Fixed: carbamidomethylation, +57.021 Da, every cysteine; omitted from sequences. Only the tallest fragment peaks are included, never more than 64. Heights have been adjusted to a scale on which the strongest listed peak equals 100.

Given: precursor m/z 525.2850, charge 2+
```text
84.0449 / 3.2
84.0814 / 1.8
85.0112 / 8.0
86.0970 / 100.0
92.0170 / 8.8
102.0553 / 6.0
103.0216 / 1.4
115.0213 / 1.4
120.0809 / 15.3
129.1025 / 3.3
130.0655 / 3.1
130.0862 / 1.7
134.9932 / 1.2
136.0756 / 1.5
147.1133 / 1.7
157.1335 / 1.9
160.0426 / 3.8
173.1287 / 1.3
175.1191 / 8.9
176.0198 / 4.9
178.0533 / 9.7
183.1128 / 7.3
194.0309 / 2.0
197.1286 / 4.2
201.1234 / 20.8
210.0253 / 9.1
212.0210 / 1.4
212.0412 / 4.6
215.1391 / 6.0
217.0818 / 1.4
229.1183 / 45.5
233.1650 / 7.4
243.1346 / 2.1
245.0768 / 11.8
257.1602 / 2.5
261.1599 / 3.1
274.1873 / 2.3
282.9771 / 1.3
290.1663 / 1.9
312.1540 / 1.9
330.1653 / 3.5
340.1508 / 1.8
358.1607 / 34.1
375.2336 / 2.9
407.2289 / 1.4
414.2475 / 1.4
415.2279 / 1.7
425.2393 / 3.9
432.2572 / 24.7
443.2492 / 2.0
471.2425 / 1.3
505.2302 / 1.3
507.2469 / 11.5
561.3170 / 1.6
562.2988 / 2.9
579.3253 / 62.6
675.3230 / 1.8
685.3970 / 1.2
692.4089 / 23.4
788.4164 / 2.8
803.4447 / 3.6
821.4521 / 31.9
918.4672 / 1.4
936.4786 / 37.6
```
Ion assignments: 175.1191 -> y1, 274.1873 -> y2, 375.2336 -> y3, 432.2572 -> y4, 579.3253 -> y5, 290.1663 -> y5++, 692.4089 -> y6, 821.4521 -> y7, 936.4786 -> y8, 229.1183 -> b2, 358.1607 -> b3, 471.2425 -> b4, 257.1602 -> y2-NH3, 414.2475 -> y4-H2O, 415.2279 -> y4-NH3, 561.3170 -> y5-H2O, 562.2988 -> y5-NH3, 803.4447 -> y7-H2O, 918.4672 -> y8-H2O, 340.1508 -> b3-H2O, 201.1234 -> a2, 330.1653 -> a3, 443.2492 -> a4, 215.1391 -> int. EI-CO, 217.0818 -> int. DE-CO, 233.1650 -> int. IF-CO, 243.1346 -> int. EI, 245.0768 -> int. DE, 261.1599 -> int. IF, 505.2302 -> int. DEIF, 84.0449 -> immonium E-H2O, 86.0970 -> immonium L/I, 102.0553 -> immonium E, 120.0809 -> immonium F
Shortlist:
1) IDEIFGTVR	near certain
Mods: none
Matched intensity: 81%
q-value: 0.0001
Source protein: H/ACA ribonucleoprotein complex subunit 1 (Gar1, Q7KVQ0)
Species: Drosophila melanogaster
Measured neutral mass: 1048.555 Da
Residues whose order the peaks leave open: none

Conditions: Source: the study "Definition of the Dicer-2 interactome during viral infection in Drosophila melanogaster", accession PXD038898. The material is from Drosophila melanogaster. The study maps in vivo protein partners of Dicer-2 in adult fruit flies by anti-GFP immunoprecipitation and mass spectrometry. Dicer-2 null flies complemented with wild-type, helicase-mutant or RNase III-mutant GFP::Dicer-2 were compared with control lines (wild-type and GFP-expressing) after mock (TRIS) or Drosophila C virus injection, in triplicate. Recorded for this sample: material: whole adult flies; extract: anti-GFP immunoprecipitate. Digestion: trypsin. The spectra were recorded on Q Exactive.